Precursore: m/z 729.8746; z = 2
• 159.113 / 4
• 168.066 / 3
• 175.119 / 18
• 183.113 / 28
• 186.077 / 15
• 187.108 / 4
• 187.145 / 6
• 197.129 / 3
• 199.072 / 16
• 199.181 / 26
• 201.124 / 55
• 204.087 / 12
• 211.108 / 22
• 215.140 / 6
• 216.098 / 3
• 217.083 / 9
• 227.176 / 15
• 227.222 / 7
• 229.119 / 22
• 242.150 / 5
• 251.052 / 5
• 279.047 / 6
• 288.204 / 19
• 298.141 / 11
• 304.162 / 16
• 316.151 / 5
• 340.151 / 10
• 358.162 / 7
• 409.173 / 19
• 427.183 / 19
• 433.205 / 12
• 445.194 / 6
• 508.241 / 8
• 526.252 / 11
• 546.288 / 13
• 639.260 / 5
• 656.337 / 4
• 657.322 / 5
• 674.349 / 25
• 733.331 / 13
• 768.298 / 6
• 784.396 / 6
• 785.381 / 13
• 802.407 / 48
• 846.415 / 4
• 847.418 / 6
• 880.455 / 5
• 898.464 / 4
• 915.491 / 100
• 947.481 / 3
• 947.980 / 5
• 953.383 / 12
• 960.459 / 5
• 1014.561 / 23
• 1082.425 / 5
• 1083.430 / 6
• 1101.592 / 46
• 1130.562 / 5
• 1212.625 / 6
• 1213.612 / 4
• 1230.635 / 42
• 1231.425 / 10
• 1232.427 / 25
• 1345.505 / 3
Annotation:
175.119	y1+ +R
304.162	y2+ +E
433.205	y3+ +E
546.288	y4+ +L
674.349	y5+ +Q
802.407	y6+ +Q
915.491	y7+ +L
1014.561	y8+ +V
1101.592	y9+ +S
1230.635	y10+ +E
229.119	b2+ +EV
358.162	b3+ +E
445.194	b4+ +S
656.337	y5-H2O+
657.322	y5-NH3+
784.396	y6-H2O+
785.381	y6-NH3+
898.464	y7-NH3+
1212.625	y10-H2O+
1213.612	y10-NH3+
211.108	b2-H2O+
340.151	b3-H2O+
427.183	b4-H2O+
526.252	b5-H2O+
201.124	a2+
159.113	int. SV-CO
187.108	int. SV
199.072	int. ES-H2O
217.083	int. ES
242.150	int. LQ
298.141	int. VES-H2O
316.151	int. VES
Putative peptide: EVESVLQQLEER - high
Formula: C61H103N17O24
Calculated monoisotopic mass: 1457.7362 Da
Error: -1.1 ppm
Cleavages seen: 10 of 11
Precursor neutral mass: 1457.735 Da
Order not shown by the fragments: E1-V2

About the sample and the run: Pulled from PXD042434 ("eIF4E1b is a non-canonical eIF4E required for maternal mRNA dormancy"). The sample derives from Danio rerio. Protease used: trypsin. Acquired with HCD fragmentation.